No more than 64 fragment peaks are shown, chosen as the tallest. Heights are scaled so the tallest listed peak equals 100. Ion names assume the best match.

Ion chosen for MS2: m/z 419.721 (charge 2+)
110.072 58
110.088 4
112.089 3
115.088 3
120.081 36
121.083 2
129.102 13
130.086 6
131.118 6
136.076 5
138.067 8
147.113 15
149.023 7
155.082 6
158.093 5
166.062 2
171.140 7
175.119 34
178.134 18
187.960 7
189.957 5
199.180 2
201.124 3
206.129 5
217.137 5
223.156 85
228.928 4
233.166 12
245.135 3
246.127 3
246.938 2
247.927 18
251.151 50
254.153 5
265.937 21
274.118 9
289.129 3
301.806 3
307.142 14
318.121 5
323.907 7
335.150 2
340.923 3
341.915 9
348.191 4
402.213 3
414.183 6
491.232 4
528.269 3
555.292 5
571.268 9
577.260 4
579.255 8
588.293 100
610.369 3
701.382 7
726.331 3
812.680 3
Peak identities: 175.119 y1 +R, 335.150 y2 +C(+57.02), 246.127 y4^2 +GV, 588.293 y5 +P, 701.382 y6 +L, 251.151 b2 +HL, 158.093 y1-17, 318.121 y2-17, 571.268 y5-17, 223.156 a2, 155.082 internal-PG, 414.183 internal-PGVC(+57.02), 110.072 imm(H)
Proposed peptide: HLPGVC(+57.02)R (confidence 0.95)
Modified residues: carbamidomethylation on C6
Formula: C35H59N13O9S
Intensity explained: 54%
Source protein: Serine/threonine-protein phosphatase PGAM5, mitochondrial (Pgam5, Q562B5)
Organism: Rattus norvegicus

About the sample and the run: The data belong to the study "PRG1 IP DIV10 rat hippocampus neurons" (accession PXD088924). The biological source of the sample is Rattus norvegicus. The sample: material: primary hippocampal neurons, immunoprecipitate; time: 10 days in vitro. The enzyme used for digestion was trypsin. Which instrument? Q Exactive HF-X. The software merged each recognised isotope cluster into one peak at charge 1.